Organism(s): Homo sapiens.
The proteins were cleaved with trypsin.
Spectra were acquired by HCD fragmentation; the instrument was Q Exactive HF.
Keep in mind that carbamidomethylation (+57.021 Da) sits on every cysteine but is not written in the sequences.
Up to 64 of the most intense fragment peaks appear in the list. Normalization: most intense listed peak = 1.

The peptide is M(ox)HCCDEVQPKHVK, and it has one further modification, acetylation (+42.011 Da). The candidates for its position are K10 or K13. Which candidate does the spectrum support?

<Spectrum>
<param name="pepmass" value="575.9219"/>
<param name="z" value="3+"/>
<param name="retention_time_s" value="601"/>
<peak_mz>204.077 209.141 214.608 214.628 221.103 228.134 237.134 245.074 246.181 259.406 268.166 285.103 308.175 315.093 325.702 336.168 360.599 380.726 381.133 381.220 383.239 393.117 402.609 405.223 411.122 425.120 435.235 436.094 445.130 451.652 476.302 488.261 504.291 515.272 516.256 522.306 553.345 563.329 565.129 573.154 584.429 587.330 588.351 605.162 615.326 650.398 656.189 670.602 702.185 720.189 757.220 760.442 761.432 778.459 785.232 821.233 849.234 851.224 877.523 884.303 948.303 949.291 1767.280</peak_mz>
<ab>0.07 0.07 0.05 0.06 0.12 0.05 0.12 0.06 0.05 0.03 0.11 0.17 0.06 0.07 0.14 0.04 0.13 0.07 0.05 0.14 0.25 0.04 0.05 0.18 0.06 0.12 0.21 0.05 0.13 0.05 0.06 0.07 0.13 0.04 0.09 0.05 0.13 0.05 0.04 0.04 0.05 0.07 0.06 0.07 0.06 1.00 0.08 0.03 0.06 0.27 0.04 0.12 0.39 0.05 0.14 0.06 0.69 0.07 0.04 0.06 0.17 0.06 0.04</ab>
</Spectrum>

The site is K10: M(ox)HCCDEVQPK(ac)HVK. The modification must be on K10, not on K13, to fit y2 at 246.181 and y3 at 383.239.

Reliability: 99%
Peaks accounted for:
  209.141 HV-CO internal
  221.103 b2-CH4SO
  228.134 VQ internal
  237.134 HV internal
  245.074 DE internal
  246.181 y2
  268.166 PK(ac) internal
  285.103 b2
  325.702 y5++
  360.599 b5++
  381.133 b3-CH4SO
  381.220 y6-NH3++
  383.239 y3
  405.223 PK(ac)H internal
  425.120 b6++
  436.094 CCD internal
  445.130 b3
  504.291 PK(ac)HV internal
  553.345 y4
  573.154 HCCD internal
  605.162 b4
  650.398 y5
  656.189 b5-CH4SO
  702.185 b5-H2O
  720.189 b5
  761.432 y6-NH3
  778.459 y6
  785.232 b6-CH4SO
  821.233 a6
  849.234 b6
  877.523 y7
  884.303 b7-CH4SO
  948.303 b7